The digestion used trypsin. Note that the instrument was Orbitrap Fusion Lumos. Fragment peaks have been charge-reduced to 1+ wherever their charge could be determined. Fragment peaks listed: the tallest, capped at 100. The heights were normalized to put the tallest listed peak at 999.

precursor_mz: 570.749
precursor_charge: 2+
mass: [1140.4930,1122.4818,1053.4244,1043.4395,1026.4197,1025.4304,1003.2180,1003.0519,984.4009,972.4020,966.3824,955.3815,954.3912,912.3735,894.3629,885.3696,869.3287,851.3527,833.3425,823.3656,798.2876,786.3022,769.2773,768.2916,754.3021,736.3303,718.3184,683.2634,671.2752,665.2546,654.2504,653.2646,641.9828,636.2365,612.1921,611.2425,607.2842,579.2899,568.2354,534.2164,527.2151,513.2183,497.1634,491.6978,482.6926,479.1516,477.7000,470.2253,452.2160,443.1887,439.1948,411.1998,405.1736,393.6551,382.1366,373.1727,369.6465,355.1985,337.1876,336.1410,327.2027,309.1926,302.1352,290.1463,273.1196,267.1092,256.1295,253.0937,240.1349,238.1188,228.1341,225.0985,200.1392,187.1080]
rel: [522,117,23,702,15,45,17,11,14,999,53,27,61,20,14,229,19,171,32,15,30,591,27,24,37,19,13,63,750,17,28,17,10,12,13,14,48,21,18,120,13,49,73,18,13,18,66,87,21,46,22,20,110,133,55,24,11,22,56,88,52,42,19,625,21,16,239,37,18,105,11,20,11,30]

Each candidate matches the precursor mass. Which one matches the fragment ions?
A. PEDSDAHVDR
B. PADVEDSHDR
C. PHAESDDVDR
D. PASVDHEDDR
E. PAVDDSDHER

PASVDHEDDR, option D. Matched ions (b and y): 4 for A, 5 for B, 4 for C, 18 for D and 3 for E.

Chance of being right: 0.99
Ion assignments: 187.1080 is int SV; 225.0985 is int DH-CO; 228.1341 is a_3; 238.1188 is b_3-H2O; 253.0937 is int DH; 256.1295 is b_3; 267.1092 is int HE; 273.1196 is y_2-NH3; 290.1463 is y_2; 302.1352 is int SVD; 327.2027 is a_4; 336.1410 is y_5++; 337.1876 is b_4-H2O; 355.1985 is b_4; 373.1727 is int ASVD; 382.1366 is int DHE; 393.6551 is y_6++; 405.1736 is y_3; 439.1948 is int SVDH; 443.1887 is y_7++; 452.2160 is b_5-H2O; 470.2253 is b_5; 477.7000 is y_8-H2O++; 497.1634 is int DHED; 513.2183 is y_9-H2O++; 534.2164 is y_4; 579.2899 is a_6; 607.2842 is b_6; 653.2646 is y_5-H2O; 654.2504 is y_5-NH3; 671.2752 is y_5; 718.3184 is b_7-H2O; 736.3303 is b_7; 768.2916 is y_6-H2O; 769.2773 is y_6-NH3; 786.3022 is y_6; 833.3425 is b_8-H2O; 851.3527 is b_8; 885.3696 is y_7; 954.3912 is y_8-H2O; 955.3815 is y_8-NH3; 966.3824 is b_9; 972.4020 is y_8; 1025.4304 is y_9-H2O; 1026.4197 is y_9-NH3; 1043.4395 is y_9; 1140.4930 is parent